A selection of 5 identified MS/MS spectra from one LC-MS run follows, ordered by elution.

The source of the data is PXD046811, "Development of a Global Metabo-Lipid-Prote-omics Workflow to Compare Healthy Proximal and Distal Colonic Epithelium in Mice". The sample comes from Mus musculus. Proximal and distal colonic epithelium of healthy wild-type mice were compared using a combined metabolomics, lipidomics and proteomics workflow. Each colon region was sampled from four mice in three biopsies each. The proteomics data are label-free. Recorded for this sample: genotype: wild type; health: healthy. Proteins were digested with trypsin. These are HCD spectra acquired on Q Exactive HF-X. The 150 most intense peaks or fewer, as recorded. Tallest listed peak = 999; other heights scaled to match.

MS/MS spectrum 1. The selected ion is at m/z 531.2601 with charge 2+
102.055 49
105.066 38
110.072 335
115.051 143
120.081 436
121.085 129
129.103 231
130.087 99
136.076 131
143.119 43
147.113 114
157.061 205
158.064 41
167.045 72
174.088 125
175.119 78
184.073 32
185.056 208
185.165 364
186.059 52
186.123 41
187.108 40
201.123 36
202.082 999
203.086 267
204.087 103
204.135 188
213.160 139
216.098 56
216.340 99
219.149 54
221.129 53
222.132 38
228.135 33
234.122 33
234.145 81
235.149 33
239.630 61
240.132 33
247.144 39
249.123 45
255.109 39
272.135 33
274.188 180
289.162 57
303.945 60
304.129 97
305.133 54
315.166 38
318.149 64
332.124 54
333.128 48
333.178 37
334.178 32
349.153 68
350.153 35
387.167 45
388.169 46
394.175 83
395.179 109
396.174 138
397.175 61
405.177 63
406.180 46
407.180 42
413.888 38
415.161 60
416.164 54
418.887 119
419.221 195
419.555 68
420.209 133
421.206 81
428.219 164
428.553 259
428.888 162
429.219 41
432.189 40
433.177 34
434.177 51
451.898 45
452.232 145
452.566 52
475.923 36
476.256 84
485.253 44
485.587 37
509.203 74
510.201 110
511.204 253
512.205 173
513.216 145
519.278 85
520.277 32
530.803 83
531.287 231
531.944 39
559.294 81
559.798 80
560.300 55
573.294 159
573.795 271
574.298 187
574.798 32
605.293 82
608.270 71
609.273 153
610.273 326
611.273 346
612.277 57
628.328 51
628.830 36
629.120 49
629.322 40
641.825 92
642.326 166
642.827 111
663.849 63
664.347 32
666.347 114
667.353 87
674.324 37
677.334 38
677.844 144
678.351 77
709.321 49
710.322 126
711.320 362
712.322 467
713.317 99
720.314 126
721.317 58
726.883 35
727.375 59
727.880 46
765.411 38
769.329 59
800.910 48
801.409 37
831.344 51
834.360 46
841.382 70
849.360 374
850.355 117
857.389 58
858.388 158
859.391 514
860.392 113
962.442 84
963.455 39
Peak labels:
- 102.055: E immonium
- 175.119: y1
- 185.165: a2
- 213.160: b2
- 274.188: y2
- 605.293: y5
- 720.314: y6
- 721.317: y6 M+1
- 831.344: y7-H2O
- 849.360: y7
- 962.442: y8
Potential peptides: {"VLEDESDVR": "probable"}
PTMs: none; Measured neutral mass: 1060.506 Da; Residues whose order the peaks leave open: E5-D7
Likely also present: DRPHEGTRPVHAVFVSEGK [z=4] - y1 147.113, y2 204.135, b2 272.135, y3 333.178, y4 420.209, y5 519.278, y6 666.347, y7 765.411

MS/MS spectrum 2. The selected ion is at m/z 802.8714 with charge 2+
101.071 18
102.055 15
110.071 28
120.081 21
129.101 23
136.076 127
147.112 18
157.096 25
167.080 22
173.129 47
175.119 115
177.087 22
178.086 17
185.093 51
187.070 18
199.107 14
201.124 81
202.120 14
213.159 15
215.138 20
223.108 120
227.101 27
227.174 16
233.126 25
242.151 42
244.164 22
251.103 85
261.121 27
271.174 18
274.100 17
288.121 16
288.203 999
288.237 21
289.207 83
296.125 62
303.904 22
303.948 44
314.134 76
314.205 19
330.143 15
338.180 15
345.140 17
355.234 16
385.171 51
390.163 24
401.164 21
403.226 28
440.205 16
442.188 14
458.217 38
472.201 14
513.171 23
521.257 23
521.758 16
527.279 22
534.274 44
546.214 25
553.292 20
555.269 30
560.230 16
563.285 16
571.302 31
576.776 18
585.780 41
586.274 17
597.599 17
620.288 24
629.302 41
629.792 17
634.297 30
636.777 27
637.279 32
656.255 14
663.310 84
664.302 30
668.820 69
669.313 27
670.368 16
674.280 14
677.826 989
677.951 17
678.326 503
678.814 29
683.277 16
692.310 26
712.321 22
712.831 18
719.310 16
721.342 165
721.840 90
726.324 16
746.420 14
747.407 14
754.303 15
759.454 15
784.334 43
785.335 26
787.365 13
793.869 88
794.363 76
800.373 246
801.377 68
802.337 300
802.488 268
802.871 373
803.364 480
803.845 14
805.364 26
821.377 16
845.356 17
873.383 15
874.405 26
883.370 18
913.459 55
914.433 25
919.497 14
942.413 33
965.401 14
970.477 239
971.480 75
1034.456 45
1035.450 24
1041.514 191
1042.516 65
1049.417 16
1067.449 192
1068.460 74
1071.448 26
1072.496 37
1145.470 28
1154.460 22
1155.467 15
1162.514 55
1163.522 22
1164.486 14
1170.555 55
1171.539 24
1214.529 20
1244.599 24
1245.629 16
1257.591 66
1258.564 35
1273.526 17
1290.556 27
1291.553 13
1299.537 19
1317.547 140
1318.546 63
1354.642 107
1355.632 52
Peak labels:
- 102.055: E immonium
- 110.071: H immonium
- 136.076: Y immonium
- 157.096: internal SP-CO
- 167.080: internal SP-H2O
- 175.119: y1
- 185.093: internal SP
- 223.108: a2
- 242.151: internal AGL
- 251.103: b2
- 271.174: y2-NH3
- 288.121: internal SEA
- 288.203: y2
- 289.207: y2 M+1
- 296.125: internal PSE-H2O
- 314.134: internal PSE
- 330.143: b3-H2O
- 345.140: internal SEAG
- 385.171: internal PSEA
- 401.164: internal SPSE
- 403.226: y3
- 521.257: y9 2+
- 521.758: y9 2+ M+1
- 534.274: y4
- 546.214: b5-H2O
- 576.776: y10-H2O 2+
- 585.780: y10 2+
- 620.288: y11-H2O 2+
- 629.302: y11 2+
- 663.310: y5
- 668.820: y12-H2O 2+
- 669.313: y12-NH3 2+
- 674.280: b7-H2O
- 677.826: y12 2+
- 678.326: y12 2+ M+1
- 721.342: y13 2+
- 721.840: y13 2+ M+1
- 787.365: b8-H2O
- 793.869: parent-H2O 2+
- 800.373: y6
- 801.377: y6 M+1
- 802.871: parent 2+
- 805.364: b8
- 913.459: y7
- 970.477: y8
- 971.480: y8 M+1
- 1041.514: y9
- 1042.516: y9 M+1
- 1170.555: y10
- 1257.591: y11
- 1299.537: b12-H2O
- 1317.547: b12
- 1318.546: b12 M+1
- 1354.642: y12
Potential peptides: {"YSPSEAGLHEMDIR": "secure"}
PTMs: none; Measured neutral mass: 1603.728 Da; Residues whose order the peaks leave open: none

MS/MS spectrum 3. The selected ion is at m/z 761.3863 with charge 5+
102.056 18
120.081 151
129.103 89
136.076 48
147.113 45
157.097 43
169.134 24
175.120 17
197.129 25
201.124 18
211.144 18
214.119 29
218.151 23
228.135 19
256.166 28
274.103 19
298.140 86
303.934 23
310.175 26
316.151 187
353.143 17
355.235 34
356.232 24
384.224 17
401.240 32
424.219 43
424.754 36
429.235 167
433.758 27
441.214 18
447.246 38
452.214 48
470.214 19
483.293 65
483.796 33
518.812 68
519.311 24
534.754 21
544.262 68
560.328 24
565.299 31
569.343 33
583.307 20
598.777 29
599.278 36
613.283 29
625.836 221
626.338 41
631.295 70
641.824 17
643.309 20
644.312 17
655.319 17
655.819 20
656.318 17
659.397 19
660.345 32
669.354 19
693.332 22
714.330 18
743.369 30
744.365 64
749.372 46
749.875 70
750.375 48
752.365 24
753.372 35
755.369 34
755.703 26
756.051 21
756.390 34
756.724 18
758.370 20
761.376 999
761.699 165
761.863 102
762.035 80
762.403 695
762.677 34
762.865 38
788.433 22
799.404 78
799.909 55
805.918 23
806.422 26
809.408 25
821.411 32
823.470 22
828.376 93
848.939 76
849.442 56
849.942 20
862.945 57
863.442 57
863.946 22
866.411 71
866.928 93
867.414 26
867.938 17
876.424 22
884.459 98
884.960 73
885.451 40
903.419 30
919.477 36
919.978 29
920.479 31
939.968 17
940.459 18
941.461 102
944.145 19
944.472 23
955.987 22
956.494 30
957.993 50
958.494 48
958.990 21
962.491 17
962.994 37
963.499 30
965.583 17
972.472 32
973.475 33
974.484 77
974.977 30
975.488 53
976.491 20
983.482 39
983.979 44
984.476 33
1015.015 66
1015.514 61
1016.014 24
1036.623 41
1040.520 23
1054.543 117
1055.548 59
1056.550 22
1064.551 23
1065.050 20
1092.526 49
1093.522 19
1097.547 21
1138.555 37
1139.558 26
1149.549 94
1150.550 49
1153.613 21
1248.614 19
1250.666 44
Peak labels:
- 102.056: E immonium
- 120.081: F immonium
- 129.103: y1-H2O
- 136.076: Y immonium
- 147.113: y1
- 641.824: y11 2+
- 659.397: b5
- 743.369: b12-H2O 2+
- 749.372: y13 2+
- 749.875: y13 2+ M+1
- 750.375: y13 2+ M+2
- 788.433: b6
- 805.918: y14 2+
- 806.422: y14 2+ M+1
- 809.408: b13 2+
- 862.945: y15 2+
- 863.442: y15 2+ M+1
- 863.946: y15 2+ M+2
- 866.411: b14 2+
- 919.477: y16 2+
- 919.978: y16 2+ M+1
- 920.479: y16 2+ M+2
- 939.968: b15 2+
- 956.494: b8-H2O
- 962.994: y17 2+
- 963.499: y17 2+ M+1
- 974.484: b8
- 975.488: b8 M+1
- 976.491: b8 M+2
- 983.482: b16 2+
- 983.979: b16 2+ M+1
- 984.476: b16 2+ M+2
Potential peptides: {"LRELFEADPERFNNFSLNLNTNHGHILVDYSK": "probable"}
PTMs: none; Measured neutral mass: 3801.895 Da; Residues whose order the peaks leave open: L1-F5, A7-D8, P9-N13, N20-T21, N22-S31
Likely also present: EGSPVLLNC[Carbamidomethyl]LMYK [z=2] - b3 274.103, y2 310.175, y3 441.214, b6 583.307, y5 714.330, y6 828.376, y7 941.461, y8 1054.543, y9 1153.613, y10 1250.666

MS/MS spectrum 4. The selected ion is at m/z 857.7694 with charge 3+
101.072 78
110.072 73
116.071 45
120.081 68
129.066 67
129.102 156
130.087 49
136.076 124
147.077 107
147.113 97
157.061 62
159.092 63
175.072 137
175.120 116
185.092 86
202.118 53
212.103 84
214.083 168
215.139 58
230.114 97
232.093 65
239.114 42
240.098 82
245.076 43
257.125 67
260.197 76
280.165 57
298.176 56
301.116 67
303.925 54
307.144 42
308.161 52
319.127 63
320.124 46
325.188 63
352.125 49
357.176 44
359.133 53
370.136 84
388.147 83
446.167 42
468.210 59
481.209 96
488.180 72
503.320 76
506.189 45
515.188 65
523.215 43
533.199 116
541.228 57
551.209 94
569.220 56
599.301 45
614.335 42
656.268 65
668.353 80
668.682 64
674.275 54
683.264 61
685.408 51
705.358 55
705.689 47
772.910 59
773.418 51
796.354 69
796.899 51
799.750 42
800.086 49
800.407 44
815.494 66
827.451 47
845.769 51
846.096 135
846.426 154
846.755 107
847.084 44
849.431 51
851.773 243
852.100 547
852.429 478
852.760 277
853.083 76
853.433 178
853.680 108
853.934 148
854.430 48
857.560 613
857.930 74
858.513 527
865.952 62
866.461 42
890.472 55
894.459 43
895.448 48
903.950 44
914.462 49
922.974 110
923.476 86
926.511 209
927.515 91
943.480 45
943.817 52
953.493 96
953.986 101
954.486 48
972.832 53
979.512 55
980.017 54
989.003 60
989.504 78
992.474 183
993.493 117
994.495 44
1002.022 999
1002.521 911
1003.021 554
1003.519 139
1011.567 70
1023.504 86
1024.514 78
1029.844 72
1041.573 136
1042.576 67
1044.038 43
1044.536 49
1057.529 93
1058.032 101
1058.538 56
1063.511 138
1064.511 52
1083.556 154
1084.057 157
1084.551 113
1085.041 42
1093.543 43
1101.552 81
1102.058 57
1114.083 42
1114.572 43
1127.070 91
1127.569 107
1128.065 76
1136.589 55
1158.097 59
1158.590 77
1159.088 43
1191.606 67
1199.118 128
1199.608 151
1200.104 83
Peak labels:
- 101.072: a1
- 159.092: W immonium
- 175.120: y1
- 239.114: b2-H2O
- 240.098: b2-NH3
- 257.125: b2
- 357.176: internal QLD
- 468.210: b4-NH3
- 772.910: y14 2+
- 773.418: y14 2+ M+1
- 851.773: parent-H2O 3+
- 852.100: parent-NH3 3+
- 852.429: parent-NH3 3+ M+1
- 852.760: parent-NH3 3+ M+2
- 865.952: y15 2+
- 866.461: y15 2+ M+1
- 914.462: y16-NH3 2+
- 922.974: y16 2+
- 923.476: y16 2+ M+1
- 979.512: y17 2+
- 980.017: y17 2+ M+1
- 1044.038: y18 2+
- 1044.536: y18 2+ M+1
- 1101.552: y19 2+
- 1102.058: y19 2+ M+1
- 1158.097: y20 2+
- 1158.590: y20 2+ M+1
- 1159.088: y20 2+ M+2
Potential peptides: {"QQLDELNWSTALAEGERDALRR": "probable"}
PTMs: none; Measured neutral mass: 2570.286 Da; Residues whose order the peaks leave open: S9-R21
Likely also present: QTIGNSC[Carbamidomethyl]GTIGLIHAVANNQDKLEFEDGSVLK [z=4] - y1 147.113, b2 230.114, y2 260.197, y5 503.320, y8 894.459, y9 1023.504, y10 1136.589

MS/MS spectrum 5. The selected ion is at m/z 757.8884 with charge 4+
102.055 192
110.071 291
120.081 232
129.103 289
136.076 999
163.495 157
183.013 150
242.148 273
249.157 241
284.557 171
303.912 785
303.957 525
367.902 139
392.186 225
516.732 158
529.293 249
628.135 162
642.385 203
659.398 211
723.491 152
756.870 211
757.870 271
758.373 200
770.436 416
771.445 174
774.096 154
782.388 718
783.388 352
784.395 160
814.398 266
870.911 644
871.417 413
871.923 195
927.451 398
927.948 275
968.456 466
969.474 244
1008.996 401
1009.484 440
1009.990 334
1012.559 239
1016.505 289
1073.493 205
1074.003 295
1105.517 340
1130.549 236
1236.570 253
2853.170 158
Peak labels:
- 102.055: E immonium
- 110.071: H immonium
- 120.081: F immonium
- 136.076: Y immonium
- 242.148: internal LQ
- 529.293: b5
- 642.385: b6
- 770.436: b7
- 771.445: b7 M+1
- 782.388: y6
- 783.388: y6 M+1
- 784.395: y6 M+2
- 870.911: y13 2+
- 871.417: y13 2+ M+1
- 871.923: y13 2+ M+2
- 927.451: y14 2+
- 927.948: y14 2+ M+1
- 968.456: y7
- 1008.996: y15 2+
- 1012.559: b9
- 1073.493: y16 2+
- 1074.003: y16 2+ M+1
- 1105.517: y8
- 1236.570: y9
Potential peptides: {"KTLADLQLEYLDLYLMHWPYAFER": "probable"}
PTMs: none; Measured neutral mass: 3027.524 Da; Residues whose order the peaks leave open: K1-D5, D12-L15, P19-R24